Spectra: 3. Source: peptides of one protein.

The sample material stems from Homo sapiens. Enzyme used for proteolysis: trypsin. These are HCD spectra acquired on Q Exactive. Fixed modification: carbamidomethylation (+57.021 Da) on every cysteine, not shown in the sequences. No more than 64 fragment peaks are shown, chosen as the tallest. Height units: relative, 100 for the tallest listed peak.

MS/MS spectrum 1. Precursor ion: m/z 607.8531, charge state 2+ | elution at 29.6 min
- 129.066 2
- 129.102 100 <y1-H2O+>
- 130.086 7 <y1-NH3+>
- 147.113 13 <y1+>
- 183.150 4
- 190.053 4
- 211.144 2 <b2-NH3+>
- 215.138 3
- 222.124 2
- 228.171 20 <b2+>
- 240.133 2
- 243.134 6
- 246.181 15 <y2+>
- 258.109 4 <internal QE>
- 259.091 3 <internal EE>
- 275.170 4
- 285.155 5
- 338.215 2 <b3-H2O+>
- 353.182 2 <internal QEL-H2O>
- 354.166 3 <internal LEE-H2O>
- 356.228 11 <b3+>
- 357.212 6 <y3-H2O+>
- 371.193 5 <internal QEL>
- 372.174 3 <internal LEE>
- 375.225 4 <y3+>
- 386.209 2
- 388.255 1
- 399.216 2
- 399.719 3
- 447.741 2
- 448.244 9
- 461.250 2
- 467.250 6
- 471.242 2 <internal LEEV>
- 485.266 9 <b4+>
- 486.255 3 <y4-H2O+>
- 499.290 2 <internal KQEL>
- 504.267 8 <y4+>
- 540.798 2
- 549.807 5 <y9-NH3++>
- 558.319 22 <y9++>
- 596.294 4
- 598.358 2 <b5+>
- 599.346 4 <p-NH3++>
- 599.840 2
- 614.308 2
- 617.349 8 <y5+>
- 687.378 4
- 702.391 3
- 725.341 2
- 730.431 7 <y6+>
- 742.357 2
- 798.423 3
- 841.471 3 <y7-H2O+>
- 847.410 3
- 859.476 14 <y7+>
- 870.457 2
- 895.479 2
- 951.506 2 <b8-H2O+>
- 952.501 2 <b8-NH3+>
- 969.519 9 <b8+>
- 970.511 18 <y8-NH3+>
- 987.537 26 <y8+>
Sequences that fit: {"VKQELLEEVK": "confident"}
Apparently also in the isolation window: EIVHIQAGQCGNQIGAK, 3+, precursor 608.31. Ions: b2+ 243.134, y3+ 275.170, y4+ 388.255, y7+ 687.378, y8+ 847.410

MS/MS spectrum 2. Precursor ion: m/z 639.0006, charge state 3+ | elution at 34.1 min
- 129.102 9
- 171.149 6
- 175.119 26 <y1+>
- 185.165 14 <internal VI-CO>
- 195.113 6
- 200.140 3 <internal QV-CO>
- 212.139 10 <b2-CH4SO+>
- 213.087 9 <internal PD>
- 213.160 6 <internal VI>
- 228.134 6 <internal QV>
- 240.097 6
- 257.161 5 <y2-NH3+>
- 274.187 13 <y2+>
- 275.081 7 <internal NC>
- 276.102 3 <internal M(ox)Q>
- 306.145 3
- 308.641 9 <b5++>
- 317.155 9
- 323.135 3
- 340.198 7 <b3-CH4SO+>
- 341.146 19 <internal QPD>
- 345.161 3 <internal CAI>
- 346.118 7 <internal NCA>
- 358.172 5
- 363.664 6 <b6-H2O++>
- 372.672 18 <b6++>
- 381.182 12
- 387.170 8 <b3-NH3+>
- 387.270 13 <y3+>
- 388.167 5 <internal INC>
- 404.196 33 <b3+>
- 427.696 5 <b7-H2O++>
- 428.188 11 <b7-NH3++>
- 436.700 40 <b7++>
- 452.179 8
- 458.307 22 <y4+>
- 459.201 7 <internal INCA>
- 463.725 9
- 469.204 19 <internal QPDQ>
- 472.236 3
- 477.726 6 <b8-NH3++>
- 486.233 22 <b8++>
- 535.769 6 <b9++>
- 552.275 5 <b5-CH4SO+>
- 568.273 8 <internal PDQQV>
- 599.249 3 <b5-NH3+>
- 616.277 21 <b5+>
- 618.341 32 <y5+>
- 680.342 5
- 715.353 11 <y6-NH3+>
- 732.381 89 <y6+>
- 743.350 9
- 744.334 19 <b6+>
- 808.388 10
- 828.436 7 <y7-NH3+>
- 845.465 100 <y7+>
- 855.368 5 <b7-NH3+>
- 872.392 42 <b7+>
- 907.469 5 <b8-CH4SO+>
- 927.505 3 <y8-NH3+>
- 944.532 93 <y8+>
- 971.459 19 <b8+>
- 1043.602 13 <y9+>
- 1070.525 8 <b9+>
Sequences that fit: {"KM(ox)QPDQQVVINCAIVR": "confident"}

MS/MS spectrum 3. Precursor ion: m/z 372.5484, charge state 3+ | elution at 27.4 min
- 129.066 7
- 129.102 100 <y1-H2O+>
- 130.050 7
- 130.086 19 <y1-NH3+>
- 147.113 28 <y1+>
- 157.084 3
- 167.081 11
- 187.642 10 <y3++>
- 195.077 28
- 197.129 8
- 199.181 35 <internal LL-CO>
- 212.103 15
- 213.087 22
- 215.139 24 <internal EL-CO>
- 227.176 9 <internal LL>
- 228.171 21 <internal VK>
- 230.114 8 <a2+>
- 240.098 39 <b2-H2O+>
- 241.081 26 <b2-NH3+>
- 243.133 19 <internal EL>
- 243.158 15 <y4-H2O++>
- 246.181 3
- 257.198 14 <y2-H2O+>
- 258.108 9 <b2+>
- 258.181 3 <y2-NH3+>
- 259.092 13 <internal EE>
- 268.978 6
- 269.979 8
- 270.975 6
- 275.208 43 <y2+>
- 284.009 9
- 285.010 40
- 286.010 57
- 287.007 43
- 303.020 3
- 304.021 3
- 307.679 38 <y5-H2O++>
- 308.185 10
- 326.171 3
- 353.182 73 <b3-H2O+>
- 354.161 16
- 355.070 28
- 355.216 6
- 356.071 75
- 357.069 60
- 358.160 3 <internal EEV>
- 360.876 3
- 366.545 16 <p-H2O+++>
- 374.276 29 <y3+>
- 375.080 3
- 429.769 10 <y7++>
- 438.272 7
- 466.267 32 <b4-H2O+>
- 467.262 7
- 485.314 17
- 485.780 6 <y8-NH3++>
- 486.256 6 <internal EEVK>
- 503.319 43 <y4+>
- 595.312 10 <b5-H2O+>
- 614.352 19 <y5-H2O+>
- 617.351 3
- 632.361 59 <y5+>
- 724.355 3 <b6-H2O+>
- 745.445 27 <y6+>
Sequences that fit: {"QELLEEVKK": "confident"}

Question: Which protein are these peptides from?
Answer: Vasodilator-stimulated phosphoprotein (VASP, P50552).

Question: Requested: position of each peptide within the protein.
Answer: KMQPDQQVVINCAIVR (53-68), VKQELLEEVK (347-356), QELLEEVKK (349-357).

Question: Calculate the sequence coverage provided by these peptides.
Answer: 27 out of 380 residues (7%).